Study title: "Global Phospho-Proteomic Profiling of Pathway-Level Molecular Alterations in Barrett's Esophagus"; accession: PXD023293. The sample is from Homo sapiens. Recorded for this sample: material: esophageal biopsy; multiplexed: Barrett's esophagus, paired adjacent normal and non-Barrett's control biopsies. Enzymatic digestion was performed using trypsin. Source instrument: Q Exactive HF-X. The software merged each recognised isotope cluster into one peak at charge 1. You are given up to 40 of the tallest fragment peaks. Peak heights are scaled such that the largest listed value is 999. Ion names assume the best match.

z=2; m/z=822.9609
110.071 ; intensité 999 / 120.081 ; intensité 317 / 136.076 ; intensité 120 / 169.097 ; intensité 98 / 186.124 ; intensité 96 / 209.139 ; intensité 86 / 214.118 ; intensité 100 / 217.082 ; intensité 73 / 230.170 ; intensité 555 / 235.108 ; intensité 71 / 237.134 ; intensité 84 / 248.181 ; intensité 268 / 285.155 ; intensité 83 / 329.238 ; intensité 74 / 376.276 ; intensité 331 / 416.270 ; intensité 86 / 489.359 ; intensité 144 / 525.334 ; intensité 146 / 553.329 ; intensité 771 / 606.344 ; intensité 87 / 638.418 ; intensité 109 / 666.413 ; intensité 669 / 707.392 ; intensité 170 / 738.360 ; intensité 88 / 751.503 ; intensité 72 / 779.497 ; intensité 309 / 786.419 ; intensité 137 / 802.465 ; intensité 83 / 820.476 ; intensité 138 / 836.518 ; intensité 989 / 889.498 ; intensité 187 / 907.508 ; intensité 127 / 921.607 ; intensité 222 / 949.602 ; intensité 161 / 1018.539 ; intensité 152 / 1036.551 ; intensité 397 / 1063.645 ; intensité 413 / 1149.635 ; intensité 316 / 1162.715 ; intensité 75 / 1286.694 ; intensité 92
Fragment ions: 329.238: b1, 416.270: b2, 553.329: b3, 666.413: b4, 779.497: b5, 836.518: b6, 949.602: b7, 1063.645: b8, 1162.715: b9, 525.334: a3, 638.418: a4, 751.503: a5, 921.607: a7, 186.124: internal-NV-CO, 214.118: internal-NV, 217.082: internal-TD, 285.155: internal-GIN, 110.071: imm(H), 120.081: imm(F), 230.170: whole tag
Possible peptides:
  [TMT6plex]-VSHLLGINVTDFT 95%
Modified residues: a TMT 6/10/11-plex tag on the N-terminus | Calculated monoisotopic mass: 1643.9086 Da | Precursor mass error: -0.8 ppm | Share of listed intensity explained: 67% | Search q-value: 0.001 | Species: Homo sapiens | Observed mass: 1643.907 Da | Peptide ends: one end was not made by the enzyme | Residues the ladder does not order: T10-T13